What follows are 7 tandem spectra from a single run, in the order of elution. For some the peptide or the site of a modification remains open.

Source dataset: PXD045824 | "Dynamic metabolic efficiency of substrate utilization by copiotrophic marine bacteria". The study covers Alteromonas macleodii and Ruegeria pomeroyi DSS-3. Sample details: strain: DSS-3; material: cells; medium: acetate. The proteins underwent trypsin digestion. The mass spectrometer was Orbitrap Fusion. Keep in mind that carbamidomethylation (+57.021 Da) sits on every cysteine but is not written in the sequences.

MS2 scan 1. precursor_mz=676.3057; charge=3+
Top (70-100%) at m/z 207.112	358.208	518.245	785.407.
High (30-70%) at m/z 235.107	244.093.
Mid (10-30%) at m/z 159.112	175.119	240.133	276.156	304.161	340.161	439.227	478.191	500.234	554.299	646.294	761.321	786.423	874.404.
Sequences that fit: unidentified

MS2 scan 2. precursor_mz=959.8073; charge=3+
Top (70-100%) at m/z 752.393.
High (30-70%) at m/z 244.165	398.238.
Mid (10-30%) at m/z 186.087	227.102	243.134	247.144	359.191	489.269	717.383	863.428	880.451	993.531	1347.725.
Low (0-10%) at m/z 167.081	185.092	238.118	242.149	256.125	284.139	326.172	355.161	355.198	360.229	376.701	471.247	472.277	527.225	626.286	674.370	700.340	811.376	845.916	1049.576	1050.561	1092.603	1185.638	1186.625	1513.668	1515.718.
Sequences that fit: unknown

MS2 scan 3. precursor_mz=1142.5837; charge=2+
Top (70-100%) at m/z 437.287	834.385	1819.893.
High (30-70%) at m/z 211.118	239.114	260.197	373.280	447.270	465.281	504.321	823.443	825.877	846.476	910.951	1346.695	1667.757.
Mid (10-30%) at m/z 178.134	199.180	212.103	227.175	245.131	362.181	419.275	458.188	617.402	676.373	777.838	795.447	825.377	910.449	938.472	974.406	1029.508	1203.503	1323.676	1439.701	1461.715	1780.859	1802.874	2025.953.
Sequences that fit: no reliable match

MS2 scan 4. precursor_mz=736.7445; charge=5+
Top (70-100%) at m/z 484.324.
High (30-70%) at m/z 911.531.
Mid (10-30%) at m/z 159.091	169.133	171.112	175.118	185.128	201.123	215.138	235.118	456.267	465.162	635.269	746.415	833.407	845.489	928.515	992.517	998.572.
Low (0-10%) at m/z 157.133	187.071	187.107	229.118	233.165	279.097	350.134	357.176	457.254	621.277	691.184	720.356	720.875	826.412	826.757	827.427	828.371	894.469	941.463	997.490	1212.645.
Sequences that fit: none found

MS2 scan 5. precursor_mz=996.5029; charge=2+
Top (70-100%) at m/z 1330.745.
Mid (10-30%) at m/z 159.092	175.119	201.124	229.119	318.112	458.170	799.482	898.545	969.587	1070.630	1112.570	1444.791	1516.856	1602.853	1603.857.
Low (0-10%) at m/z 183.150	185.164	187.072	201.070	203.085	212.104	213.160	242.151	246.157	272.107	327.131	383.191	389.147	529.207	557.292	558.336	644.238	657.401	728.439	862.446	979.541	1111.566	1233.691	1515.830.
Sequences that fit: unknown
Seems to contain ions of: MADASANPYTAVAAVLQAAR/2 at m/z 996.00, with y(1) 175.12, b(2) 203.09, y(2) 246.16, b(3) 318.11, b(4) 389.15, y(5) 558.34, y(6) 657.40, y(7) 728.44, y(8) 799.48, y(9) 898.55, y(10) 969.59, y(11) 1070.63, y(12) 1233.69, y(13) 1330.75, y(14) 1444.79, y(15) 1515.83, y(16) 1602.85

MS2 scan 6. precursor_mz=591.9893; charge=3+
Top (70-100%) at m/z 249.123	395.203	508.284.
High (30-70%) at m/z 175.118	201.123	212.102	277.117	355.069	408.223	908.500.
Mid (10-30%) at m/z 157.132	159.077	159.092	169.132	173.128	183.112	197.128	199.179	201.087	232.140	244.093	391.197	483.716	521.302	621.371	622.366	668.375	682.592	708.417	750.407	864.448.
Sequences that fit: no reliable match

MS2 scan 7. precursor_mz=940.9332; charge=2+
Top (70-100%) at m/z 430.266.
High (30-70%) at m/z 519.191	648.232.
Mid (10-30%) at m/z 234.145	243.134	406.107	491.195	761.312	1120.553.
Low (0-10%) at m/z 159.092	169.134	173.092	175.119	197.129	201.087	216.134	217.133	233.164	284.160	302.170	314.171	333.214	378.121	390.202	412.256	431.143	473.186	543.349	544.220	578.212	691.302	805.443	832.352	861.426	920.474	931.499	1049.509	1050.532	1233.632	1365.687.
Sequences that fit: unidentified